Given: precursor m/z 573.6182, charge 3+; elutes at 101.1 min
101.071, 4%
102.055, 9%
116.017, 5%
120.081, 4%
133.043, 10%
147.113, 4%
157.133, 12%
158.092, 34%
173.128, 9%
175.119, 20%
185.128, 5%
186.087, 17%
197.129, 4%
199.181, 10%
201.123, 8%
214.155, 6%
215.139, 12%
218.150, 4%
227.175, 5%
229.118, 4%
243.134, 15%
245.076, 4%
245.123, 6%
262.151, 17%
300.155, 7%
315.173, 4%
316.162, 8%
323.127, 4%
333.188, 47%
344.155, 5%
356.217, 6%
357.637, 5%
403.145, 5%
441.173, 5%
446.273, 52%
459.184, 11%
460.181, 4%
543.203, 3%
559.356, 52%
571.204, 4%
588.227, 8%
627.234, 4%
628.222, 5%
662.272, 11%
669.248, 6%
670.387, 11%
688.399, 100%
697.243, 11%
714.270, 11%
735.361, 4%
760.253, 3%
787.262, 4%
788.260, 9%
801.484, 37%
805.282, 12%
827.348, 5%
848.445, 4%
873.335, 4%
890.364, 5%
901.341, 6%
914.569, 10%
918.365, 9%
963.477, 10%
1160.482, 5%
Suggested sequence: [+57.0215]-GAGTDEGC[+57.0215]LIEILASR 65%
Fragment ions: 175.119 -> y1 | 262.151 -> y2 | 333.188 -> y3 | 446.273 -> y4 | 559.356 -> y5 | 688.399 -> y6 | 801.484 -> y7 | 914.569 -> y8 | 186.087 -> b2 | 344.155 -> b4 | 459.184 -> b5 | 588.227 -> b6 | 805.282 -> b8 | 918.365 -> b9 | 1160.482 -> b11 | 245.123 -> y2-NH3 | 316.162 -> y3-NH3 | 670.387 -> y6-H2O | 441.173 -> b5-H2O | 627.234 -> b7-H2O | 787.262 -> b8-H2O | 158.092 -> a2 | 890.364 -> a9 | 157.133 -> internal-LA-CO | 185.128 -> internal-LA | 199.181 -> internal-LI-CO | 215.139 -> internal-IE-CO | 227.175 -> internal-LI | 243.134 -> internal-IE | 245.076 -> internal-DE | 356.217 -> internal-LIE | 403.145 -> internal-GTDE | 102.055 -> E immonium | 133.043 -> C(cam) immonium

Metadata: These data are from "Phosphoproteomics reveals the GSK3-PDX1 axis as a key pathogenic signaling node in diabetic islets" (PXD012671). The study's record names Homo sapiens and Mus musculus. Sample details: material: pancreatic islets. Proteins were digested with trypsin. The fragmentation method was HCD, and the measurements were made on Q Exactive.